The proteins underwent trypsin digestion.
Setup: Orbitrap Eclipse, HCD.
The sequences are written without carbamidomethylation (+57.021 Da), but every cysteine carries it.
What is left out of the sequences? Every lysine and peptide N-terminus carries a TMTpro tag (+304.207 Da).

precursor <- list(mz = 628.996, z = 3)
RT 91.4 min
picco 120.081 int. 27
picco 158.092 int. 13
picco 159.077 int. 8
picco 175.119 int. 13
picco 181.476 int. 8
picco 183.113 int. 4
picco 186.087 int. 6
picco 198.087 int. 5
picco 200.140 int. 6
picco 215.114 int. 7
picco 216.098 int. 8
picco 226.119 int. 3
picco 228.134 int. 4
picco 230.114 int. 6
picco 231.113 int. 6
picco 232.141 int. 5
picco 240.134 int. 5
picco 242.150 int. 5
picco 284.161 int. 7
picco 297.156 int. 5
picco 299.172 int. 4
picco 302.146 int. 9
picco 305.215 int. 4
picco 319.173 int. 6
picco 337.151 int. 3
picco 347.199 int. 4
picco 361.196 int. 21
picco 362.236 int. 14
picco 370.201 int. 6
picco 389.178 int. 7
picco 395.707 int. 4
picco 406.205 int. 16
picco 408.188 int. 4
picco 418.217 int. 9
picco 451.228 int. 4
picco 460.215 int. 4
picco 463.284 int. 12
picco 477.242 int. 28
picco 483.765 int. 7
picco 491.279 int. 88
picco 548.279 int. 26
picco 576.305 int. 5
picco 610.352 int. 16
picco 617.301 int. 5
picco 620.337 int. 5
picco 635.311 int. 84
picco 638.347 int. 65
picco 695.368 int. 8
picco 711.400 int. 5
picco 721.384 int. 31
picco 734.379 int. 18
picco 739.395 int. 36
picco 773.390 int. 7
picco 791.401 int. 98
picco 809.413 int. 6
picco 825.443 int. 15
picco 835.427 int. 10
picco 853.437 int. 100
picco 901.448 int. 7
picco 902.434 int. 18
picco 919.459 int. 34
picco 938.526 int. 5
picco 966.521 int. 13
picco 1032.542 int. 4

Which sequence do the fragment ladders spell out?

Since the precursor at m/z 628.996 has charge 3+, its neutral mass is 1883.966 Da.

y series | from C-terminus | start H2O + H+ (19.018):
y1 175.119: +156.101 = R
y2 232.141: +57.022 = G
y3 319.173: +87.032 = S
y4 406.205: +87.032 = S
y5 477.242: +71.037 = A
y6 548.279: +71.037 = A
y7 635.311: +87.032 = S
y8 734.379: +99.068 = V
y9 791.401: +57.022 = G
y10 919.459: +128.058 = Q
y11 1032.542: +113.083 = L/I
Last y ion to whole peptide (MH+): 852.43 = a gap that this step does not resolve

b ladder from the N-terminus, baseline proton = 1.007:
b1 362.236: +361.229 = G with the terminal +304.21
b2 491.279: +129.043 = E
b3 638.347: +147.068 = F
b4 739.395: +101.048 = T
b5 853.437: +114.042 = N
b6 966.521: +113.084 = L/I

Peptide matched to the spectrum: GEFTNLQGVSAASSGR, computed mass 1883.966 Da. The mass differences alone cannot distinguish L from I.

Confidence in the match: 0.99
Ion assignments:
- 853.44: b5
- 791.40: y9
- 491.28: b2
- 635.31: y7
- 638.35: b3
- 739.40: b4
- 919.46: y10
- 721.38: b4-H2O
- 477.24: y5
- 120.08: imm. F
- 548.28: y6
- 902.43: y10-NH3
- 734.38: y8
- 610.35: a3
- 406.21: y4
- 825.44: a5
- 362.24: b1
- 175.12: y1
- 966.52: b6
- 158.09: y1-NH3
- 463.28: a2
- 835.43: b5-H2O
- 302.15: y3-NH3
- 159.08: internal SA
- 216.10: internal TN
- 389.18: y4-NH3
- 901.45: y10-H2O
- 215.11: y2-NH3
- 773.39: y9-H2O
- 200.14: internal NL-CO
- 319.17: y3
- 230.11: internal SAA
- 186.09: internal QG
- 711.40: a4
- 242.15: internal LQ
- 198.09: internal TN-H2O
- 617.30: y7-H2O
- 620.34: b3-H2O
- 938.53: a6
- 232.14: y2
- 1032.54: y11
- 305.22: cleaved tag
- 228.13: internal NL
- 451.23: y10-H2O(2+)
- 299.17: internal LQG
- 460.22: y5-NH3